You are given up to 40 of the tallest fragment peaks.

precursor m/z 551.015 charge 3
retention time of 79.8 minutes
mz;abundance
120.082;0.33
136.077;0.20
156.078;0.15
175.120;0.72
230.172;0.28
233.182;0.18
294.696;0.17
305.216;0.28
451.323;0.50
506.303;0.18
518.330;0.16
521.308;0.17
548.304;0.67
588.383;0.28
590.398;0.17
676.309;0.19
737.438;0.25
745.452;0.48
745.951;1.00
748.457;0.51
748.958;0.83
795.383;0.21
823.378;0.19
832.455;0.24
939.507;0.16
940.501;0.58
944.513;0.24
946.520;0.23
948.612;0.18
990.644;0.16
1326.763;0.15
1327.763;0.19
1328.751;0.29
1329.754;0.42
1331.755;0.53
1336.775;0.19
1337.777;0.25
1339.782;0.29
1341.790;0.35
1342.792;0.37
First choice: (+304.21)-QDIGNVIK(+304.21)R
ID confidence: 98%
PTMs: a TMTpro tag on the N-terminus and a TMTpro tag on K8; Formula: C60[13C]14H129N17[15N]4O20; Cleavages seen: 4 of 8; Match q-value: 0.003; Measured neutral mass: 1650.023 Da
Matched peaks:
- y1, 175.120
- y6, 990.644
- b2, 548.304
- b5, 832.455
- y2-NH3, 590.398
- tag ion, 305.216

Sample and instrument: Organism of origin: Mus musculus. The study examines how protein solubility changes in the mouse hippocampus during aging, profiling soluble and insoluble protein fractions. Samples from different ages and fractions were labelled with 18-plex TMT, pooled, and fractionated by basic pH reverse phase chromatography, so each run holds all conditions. The sample: run type: fraction series; material: hippocampus; fraction: 6. Protease for the digest: trypsin. Instrument and fragmentation method: Orbitrap Exploris 480, HCD.